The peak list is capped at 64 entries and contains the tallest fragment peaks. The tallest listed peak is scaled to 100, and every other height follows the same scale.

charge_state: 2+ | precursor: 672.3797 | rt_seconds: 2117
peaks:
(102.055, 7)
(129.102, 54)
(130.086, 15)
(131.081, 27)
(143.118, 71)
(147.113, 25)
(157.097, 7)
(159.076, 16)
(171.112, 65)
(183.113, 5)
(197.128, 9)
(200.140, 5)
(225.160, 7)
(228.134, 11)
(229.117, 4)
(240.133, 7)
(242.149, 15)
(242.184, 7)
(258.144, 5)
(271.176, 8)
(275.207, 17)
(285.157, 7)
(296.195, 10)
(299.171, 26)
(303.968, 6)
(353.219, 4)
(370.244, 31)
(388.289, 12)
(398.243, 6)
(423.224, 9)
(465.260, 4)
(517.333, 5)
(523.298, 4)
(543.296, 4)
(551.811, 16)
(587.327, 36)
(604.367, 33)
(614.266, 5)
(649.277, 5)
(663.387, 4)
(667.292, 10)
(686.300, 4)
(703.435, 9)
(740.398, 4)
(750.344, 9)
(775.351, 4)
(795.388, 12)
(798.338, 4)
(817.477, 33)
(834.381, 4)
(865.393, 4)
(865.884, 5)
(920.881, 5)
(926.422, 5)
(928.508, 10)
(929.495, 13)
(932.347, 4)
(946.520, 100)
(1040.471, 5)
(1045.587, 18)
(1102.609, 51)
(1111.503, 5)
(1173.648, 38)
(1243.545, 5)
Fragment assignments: 147.113 = y1 +K, 275.207 = y2 +K, 388.289 = y3 +L, 517.333 = y4 +E, 604.367 = y5 +S, 703.435 = y6 +V, 817.477 = y7 +N, 946.520 = y8 +E, 1045.587 = y9 +V, 523.298 = y9^2+, 1102.609 = y10 +G, 551.811 = y10^2+, 1173.648 = y11 +A, 587.327 = y11^2+, 171.112 = b2 +GL, 242.149 = b3 +A, 299.171 = b4 +G, 398.243 = b5 +V, 740.398 = b8 +ENV, 129.102 = y1-H2O, 130.086 = y1-NH3, 928.508 = y8-H2O, 929.495 = y8-NH3, 543.296 = y10-NH3^2+, 143.118 = a2, 271.176 = a4, 370.244 = a5, 157.097 = int(GV), 228.134 = int(AGV), 229.117 = int(VE), 242.184 = int(LK), 102.055 = imm E
Sequence: GLAGVENVSELKK, probability 0.99
Modified residues: none; Theoretical neutral mass: 1342.7456 Da; Error: -0.6 ppm; Explained intensity: 78%; Bond coverage: 11 of 12; Species: Mus musculus; Order taken from the database: G1-L2
Another precursor seems to contribute: SAETEKEMANMKEDFEK [z=3] - 159.076 = b2, 423.224 = y3, 667.292 = y5, 775.351 = b7, 795.388 = y6, 926.422 = y7, 1040.471 = y8, 1111.503 = y9

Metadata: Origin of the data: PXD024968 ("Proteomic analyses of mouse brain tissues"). Origin (species): Mus musculus. Digestion was done with trypsin. The fragmentation method was HCD, and the measurements were made on Q Exactive HF.